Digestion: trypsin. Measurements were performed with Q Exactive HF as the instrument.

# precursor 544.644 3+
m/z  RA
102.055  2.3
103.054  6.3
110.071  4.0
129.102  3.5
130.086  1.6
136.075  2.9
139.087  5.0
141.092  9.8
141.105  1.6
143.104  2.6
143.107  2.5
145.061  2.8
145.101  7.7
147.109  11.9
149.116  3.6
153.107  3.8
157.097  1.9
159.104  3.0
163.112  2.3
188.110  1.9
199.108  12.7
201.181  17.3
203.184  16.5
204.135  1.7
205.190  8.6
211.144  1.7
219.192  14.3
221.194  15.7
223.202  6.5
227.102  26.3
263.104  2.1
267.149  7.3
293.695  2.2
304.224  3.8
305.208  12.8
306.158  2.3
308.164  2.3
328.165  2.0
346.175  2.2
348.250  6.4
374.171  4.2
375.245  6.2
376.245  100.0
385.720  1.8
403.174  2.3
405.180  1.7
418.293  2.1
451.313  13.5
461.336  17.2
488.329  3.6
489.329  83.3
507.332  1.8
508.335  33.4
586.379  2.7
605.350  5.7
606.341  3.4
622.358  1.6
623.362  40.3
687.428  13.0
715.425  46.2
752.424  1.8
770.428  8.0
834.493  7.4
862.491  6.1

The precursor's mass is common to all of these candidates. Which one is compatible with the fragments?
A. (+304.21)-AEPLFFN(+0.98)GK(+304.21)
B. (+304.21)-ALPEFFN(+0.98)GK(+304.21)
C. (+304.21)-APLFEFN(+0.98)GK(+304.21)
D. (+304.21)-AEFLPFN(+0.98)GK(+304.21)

Answer B: (+304.21)-ALPEFFN(+0.98)GK(+304.21). Matches (b and y ions) = 8 for A, 10 for B, 8 for C and 7 for D.

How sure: 0.99
Peak identities: y1 +K(+304.21) (451.31) | y2 +G (508.34) | y3 +N(+0.98) (623.36) | y4 +F (770.43) | y4++ (385.72) | b1 +(+304.21)-A (376.25) | b2 +L (489.33) | b3 +P (586.38) | b4 +E (715.43) | b5 +F (862.49) | y3-H2O (605.35) | y3-NH3 (606.34) | a1 (348.25) | a2 (461.34) | a4 (687.43) | a5 (834.49) | int(PE-CO) (199.11) | int(LP) (211.14) | int(PE) (227.10) | int(PEF) (374.17) | imm E (102.06) | cleaved tag (305.21)